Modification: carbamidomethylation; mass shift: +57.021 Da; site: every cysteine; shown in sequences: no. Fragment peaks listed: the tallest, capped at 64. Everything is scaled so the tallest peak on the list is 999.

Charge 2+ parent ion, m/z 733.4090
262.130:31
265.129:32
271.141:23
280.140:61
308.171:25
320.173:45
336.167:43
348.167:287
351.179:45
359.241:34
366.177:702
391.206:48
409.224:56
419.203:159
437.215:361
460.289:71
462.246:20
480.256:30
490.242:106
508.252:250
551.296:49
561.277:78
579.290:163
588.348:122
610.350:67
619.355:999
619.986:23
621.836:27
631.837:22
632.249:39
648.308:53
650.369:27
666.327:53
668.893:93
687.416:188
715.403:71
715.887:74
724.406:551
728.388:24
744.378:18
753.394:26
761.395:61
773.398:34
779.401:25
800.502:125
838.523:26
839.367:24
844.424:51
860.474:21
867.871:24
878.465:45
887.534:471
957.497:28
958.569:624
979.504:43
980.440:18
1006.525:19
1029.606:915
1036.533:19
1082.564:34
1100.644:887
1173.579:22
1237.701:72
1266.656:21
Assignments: {"359.241": "y3", "460.289": "y4", "588.348": "y5", "687.416": "y6", "800.502": "y7", "887.534": "y8", "958.569": "y9", "1029.606": "y10", "1100.644": "y11", "1237.701": "y12", "619.355": "y12 2+", "668.893": "y13 2+", "366.177": "b3", "437.215": "b4", "508.252": "b5", "579.290": "b6", "666.327": "b7", "779.401": "b8", "1006.525": "b10", "610.350": "y12-H2O 2+", "348.167": "b3-H2O", "419.203": "b4-H2O", "490.242": "b5-H2O", "561.277": "b6-H2O", "648.308": "b7-H2O", "761.395": "b8-H2O", "480.256": "a5", "551.296": "a6", "724.406": "p-H2O 2+", "280.140": "internal HAA", "308.171": "internal VHA", "351.179": "internal HAAA"}
Proposed peptide: EVHAAASLVQTLAR
How sure: 99%
Elemental formula: C63H108N20O20
Calculated monoisotopic mass: 1464.8049 Da
Precursor error: -1.0 ppm
Protein: Polyketide synthase type I (MXAN_4300, Q1D4E8)
Location: 928-941
Neutral mass: 1464.803 Da

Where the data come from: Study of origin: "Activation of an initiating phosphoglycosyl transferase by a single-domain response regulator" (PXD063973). The origin of the sample is Myxococcus xanthus DK 1622. Sample conditions: strain: DK1622 background; material: cells. Proteins were subjected to digestion with trypsin. The instrument was Orbitrap Exploris 480, and the fragmentation method was HCD.